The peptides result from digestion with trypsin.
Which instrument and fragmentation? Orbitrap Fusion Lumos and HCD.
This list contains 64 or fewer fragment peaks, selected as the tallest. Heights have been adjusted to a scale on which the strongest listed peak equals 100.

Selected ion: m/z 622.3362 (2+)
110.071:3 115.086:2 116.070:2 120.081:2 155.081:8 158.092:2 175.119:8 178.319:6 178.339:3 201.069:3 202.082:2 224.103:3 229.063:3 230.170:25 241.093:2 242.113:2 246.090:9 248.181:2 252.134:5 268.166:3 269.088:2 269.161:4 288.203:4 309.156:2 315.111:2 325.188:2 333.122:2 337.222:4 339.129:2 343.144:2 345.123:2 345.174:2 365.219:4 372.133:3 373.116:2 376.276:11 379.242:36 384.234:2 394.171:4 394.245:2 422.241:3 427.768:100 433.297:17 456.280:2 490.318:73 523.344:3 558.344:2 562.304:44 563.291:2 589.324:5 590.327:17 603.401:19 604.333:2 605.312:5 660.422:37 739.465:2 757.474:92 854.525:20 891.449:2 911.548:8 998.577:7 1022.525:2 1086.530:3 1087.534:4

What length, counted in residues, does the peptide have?
11 residues in total.

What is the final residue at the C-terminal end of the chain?
It is lysine (K).

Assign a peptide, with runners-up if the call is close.
MNSGPPGLGGK[TMT6plex]
Match probability: 0.99

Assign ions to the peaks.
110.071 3 ?
115.086 2 ?
116.070 2 ?
120.081 2 ?
155.081 8 internal-GP
158.092 2 ?
175.119 8 ?
178.319 6 ?
178.339 3 ?
201.069 3 ?
202.082 2 internal-NS
224.103 3 internal-SGP-18
229.063 3 b2-17
230.170 25 tag ion
241.093 2 ?
242.113 2 internal-SGP
246.090 9 b2
248.181 2 ?
252.134 5 internal-GPP
268.166 3 internal-PGL
269.088 2 ?
269.161 4 ?
288.203 4 ?
309.156 2 internal-GPPG
315.111 2 b3-18
325.188 2 internal-PGLG
333.122 2 b3
337.222 4 ?
339.129 2 ?
343.144 2 ?
345.123 2 ?
345.174 2 ?
365.219 4 internal-PPGL
372.133 3 b4-18
373.116 2 b4-17
376.276 11 y1
379.242 36 y6^2
384.234 2 ?
394.171 4 ?
394.245 2 ?
422.241 3 internal-PPGLG
427.768 100 y7^2
433.297 17 y2
456.280 2 y8^2
490.318 73 y3
523.344 3 ?
558.344 2 ?
562.304 44 ?
563.291 2 ?
589.324 5 ?
590.327 17 ?
603.401 19 y4
604.333 2 ?
605.312 5 ?
660.422 37 y5
739.465 2 ?
757.474 92 y6
854.525 20 y7
891.449 2 ?
911.548 8 y8
998.577 7 y9
1022.525 2 ?
1086.530 3 ?
1087.534 4 ?

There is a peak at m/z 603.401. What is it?
Ion y4 is the peak at m/z 603.401: the last 4 residues (LGGK), charge 1+.